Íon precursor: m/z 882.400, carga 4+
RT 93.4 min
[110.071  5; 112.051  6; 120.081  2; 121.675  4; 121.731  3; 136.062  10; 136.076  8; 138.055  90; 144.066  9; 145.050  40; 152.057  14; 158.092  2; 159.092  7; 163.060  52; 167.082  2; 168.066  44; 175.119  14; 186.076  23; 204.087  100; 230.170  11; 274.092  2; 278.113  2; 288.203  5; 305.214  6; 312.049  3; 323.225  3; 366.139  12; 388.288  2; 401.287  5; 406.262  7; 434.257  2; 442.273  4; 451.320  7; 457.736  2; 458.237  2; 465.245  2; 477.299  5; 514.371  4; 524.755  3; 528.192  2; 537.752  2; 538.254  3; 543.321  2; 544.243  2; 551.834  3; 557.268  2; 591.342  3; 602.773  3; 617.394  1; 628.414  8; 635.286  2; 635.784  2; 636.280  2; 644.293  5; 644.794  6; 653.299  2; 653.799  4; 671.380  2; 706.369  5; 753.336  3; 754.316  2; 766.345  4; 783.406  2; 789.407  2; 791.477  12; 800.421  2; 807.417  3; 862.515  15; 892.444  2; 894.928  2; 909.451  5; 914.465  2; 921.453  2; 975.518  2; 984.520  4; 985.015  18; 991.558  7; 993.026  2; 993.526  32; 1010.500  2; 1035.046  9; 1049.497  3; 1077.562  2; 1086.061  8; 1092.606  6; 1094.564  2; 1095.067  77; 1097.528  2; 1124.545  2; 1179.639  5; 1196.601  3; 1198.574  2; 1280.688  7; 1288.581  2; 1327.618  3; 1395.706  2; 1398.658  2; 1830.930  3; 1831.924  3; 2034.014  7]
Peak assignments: {"175.119": "y(1) +R", "288.203": "y(2) +L", "401.287": "y(3) +L", "514.371": "y(4) +L", "628.414": "y(5) +N", "791.477": "y(6) +Y", "862.515": "y(7) +A", "991.558": "y(8) +E", "1092.606": "y(9) +T", "1179.639": "y(10) +S", "1280.688": "y(11) +T", "1395.706": "y(12) +D", "406.262": "b(1) +[TMTpro]-T", "477.299": "b(2) +A", "591.342": "b(3) +N", "706.369": "b(4) +D", "807.417": "b(5) +T", "1124.545": "b(8) +STE", "158.092": "y(1)-NH3", "789.407": "b(5)-H2O", "138.055": "oxonium HexNAc fragment", "144.066": "oxonium HexNAc fragment", "168.066": "oxonium HexNAc-2H2O", "186.076": "oxonium HexNAc-H2O", "204.087": "oxonium HexNAc", "366.139": "oxonium HexHexNAc", "528.192": "oxonium Hex2HexNAc", "993.526": "Y0^2", "1095.067": "Y1^2", "1196.601": "Y2^2", "278.113": "YN internal", "136.076": "imm(Y)", "305.214": "intact tag"}
Hits:
1) [TMTpro]-TAN[Glycan:HexNAc2Hex7]DTSTEAYNLLLR [90%]
Modified residues: a TMTpro tag on the N-terminus and an N-glycan of composition HexNAc2Hex7 on N3 | Elemental formula: C137[13C]7H237N23[15N]2O75 | Calculated monoisotopic mass: 3525.5675 Da | Explained intensity: 61% | Cleavages seen: 14 of 14 | Observed mass: 3525.571 Da | Order taken from the database: none

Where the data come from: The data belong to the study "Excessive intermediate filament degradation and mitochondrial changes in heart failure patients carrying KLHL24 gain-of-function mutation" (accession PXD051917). The analysed material came from Homo sapiens. Proteolysis was carried out with trypsin. Which instrument and fragmentation? Orbitrap Exploris 480 and HCD.